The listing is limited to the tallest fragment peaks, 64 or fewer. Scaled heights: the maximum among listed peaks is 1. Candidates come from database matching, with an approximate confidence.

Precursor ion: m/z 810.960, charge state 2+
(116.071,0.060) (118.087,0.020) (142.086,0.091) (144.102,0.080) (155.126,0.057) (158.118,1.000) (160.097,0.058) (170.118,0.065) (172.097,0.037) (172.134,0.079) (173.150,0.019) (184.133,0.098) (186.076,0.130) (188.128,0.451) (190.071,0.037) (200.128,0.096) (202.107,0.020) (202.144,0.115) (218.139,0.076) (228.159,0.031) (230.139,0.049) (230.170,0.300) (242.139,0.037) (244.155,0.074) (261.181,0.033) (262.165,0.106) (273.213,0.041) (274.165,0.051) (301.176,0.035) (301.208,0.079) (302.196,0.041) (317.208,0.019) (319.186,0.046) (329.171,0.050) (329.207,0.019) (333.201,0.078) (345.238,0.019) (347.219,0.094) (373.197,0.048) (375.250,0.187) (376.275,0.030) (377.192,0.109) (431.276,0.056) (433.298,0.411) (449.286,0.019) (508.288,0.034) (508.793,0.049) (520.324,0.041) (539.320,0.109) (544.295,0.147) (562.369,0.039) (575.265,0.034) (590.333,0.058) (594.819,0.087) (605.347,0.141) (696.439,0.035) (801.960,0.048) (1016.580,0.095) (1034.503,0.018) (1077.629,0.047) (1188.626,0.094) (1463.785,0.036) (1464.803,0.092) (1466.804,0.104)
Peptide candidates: {"(+229.16)-AAGDK(+229.16)DGDGK(+229.16)": 0.95}
Theoretical neutral mass: 1619.9087 Da
Explained intensity: 28%
Precursor neutral mass: 1619.905 Da
Cleavage: one end was not made by the enzyme
Residues whose order the peaks leave open: A2-D4, K5-D6, G7-D8
Peaks accounted for:
(116.071,0.060) [?] (118.087,0.020) [?] (142.086,0.091) [?] (144.102,0.080) [?] (155.126,0.057) [?] (158.118,1.000) [?] (160.097,0.058) [?] (170.118,0.065) [?] (172.097,0.037) [?] (172.134,0.079) [?] (173.150,0.019) [?] (184.133,0.098) [?] (186.076,0.130) [?] (188.128,0.451) [?] (190.071,0.037) [?] (200.128,0.096) [?] (202.107,0.020) [?] (202.144,0.115) [?] (218.139,0.076) [?] (228.159,0.031) [?] (230.139,0.049) [?] (230.170,0.300) [tag ion] (242.139,0.037) [?] (244.155,0.074) [?] (261.181,0.033) [?] (262.165,0.106) [?] (273.213,0.041) [a1] (274.165,0.051) [?] (301.176,0.035) [?] (301.208,0.079) [b1] (302.196,0.041) [?] (317.208,0.019) [?] (319.186,0.046) [?] (329.171,0.050) [?] (329.207,0.019) [?] (333.201,0.078) [?] (345.238,0.019) [?] (347.219,0.094) [?] (373.197,0.048) [?] (375.250,0.187) [?] (376.275,0.030) [y1] (377.192,0.109) [?] (431.276,0.056) [?] (433.298,0.411) [y2] (449.286,0.019) [?] (508.288,0.034) [?] (508.793,0.049) [b6^2] (520.324,0.041) [?] (539.320,0.109) [y6^2] (544.295,0.147) [b4] (562.369,0.039) [?] (575.265,0.034) [?] (590.333,0.058) [?] (594.819,0.087) [b8^2] (605.347,0.141) [y4] (696.439,0.035) [?] (801.960,0.048) [parent-H2O^2] (1016.580,0.095) [b6] (1034.503,0.018) [?] (1077.629,0.047) [y6] (1188.626,0.094) [b8] (1463.785,0.036) [?] (1464.803,0.092) [?] (1466.804,0.104) [?]

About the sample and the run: The origin of the sample is Mus musculus. Sample details: strain: C57BL/6 background; material: tibialis anterior muscle; health: mixed: healthy and Duchenne muscular dystrophy models; time: 16 weeks of age; multiplexed genotypes: wild type, mdx, mdx52 (3 mice each); fraction: IEF fraction 45. For digestion, trypsin was used. Acquisition details: instrument Q Exactive, fragmentation HCD.